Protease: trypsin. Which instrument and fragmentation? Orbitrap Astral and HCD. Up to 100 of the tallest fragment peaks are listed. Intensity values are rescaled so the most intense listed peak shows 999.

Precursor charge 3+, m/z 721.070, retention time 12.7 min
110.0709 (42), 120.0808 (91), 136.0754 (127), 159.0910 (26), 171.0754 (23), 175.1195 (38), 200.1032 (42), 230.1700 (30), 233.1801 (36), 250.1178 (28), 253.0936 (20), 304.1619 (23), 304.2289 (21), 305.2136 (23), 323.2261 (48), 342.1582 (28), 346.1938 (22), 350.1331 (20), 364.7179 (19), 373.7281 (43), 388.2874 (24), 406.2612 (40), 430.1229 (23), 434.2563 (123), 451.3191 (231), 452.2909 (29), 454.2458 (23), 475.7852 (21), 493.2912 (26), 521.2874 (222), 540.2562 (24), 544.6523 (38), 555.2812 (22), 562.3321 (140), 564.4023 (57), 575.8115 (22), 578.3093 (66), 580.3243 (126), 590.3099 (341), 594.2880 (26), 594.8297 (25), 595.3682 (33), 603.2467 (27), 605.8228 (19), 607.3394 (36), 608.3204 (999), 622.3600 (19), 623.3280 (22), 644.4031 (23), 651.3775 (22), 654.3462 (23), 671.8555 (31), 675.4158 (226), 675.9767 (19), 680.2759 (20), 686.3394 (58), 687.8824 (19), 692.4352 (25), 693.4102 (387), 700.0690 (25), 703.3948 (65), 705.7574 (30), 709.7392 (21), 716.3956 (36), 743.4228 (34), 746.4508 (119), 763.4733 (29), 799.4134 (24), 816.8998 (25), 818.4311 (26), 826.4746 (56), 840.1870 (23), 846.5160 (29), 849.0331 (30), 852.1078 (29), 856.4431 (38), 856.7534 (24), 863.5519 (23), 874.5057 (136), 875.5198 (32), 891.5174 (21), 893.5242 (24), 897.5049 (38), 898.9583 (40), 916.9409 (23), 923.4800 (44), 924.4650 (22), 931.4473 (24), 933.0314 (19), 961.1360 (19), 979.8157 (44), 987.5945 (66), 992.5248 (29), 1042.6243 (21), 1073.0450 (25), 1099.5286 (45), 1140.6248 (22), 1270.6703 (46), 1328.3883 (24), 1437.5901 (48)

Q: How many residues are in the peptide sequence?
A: Residue count: 13.

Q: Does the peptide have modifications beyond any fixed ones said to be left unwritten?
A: Yes - a TMTpro tag on the N-terminus, oxidation on M11 and a TMTpro tag on K13.

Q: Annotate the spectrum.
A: 136.08 -> immonium Y; 159.09 -> immonium W; 305.21 -> tag ion; 350.13 -> int YAD; 451.32 -> y(1); 562.33 -> b(2); 564.40 -> y(2); 675.42 -> b(3); 746.45 -> b(4); 826.47 -> y(4); 846.52 -> a(5); 874.51 -> b(5); 897.50 -> y(5); 987.59 -> b(6); 1270.67 -> y(8)-NH3

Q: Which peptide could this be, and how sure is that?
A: [TMTpro]-WAIAQLNYADM[Oxidation]LK[TMTpro], confident, 99%

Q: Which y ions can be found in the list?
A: y1, y2, y4 and y5.

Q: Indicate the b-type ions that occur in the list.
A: b2, b3, b4, b5 and b6.

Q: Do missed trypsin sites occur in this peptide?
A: None were missed.